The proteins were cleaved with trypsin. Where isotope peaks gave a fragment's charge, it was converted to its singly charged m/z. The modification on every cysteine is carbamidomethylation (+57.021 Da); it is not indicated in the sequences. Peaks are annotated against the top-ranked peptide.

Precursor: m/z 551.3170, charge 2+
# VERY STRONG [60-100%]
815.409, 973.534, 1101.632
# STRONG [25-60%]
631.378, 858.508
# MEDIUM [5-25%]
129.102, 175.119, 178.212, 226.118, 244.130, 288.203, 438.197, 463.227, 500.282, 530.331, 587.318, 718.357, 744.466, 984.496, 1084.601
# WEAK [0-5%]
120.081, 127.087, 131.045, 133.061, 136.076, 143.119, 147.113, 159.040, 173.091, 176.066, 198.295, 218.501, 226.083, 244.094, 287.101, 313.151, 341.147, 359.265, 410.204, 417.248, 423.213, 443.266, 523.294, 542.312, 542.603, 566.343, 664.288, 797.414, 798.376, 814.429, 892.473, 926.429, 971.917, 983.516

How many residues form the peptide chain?
Peptide length = 9 residues.

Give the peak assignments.
175.119 y1; 288.203 y2; 417.248 y3; 530.331 y4; 631.378 y5; 744.466 y6; 858.508 y7; 973.534 y8; 244.130 b2; 814.429 b7; 226.118 b2-H2O; 341.147 b3-NH3; 797.414 b7-NH3; 542.312 precursor-H2O 2+; 1101.632 precursor

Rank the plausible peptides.
1. KDNLTLELR: firm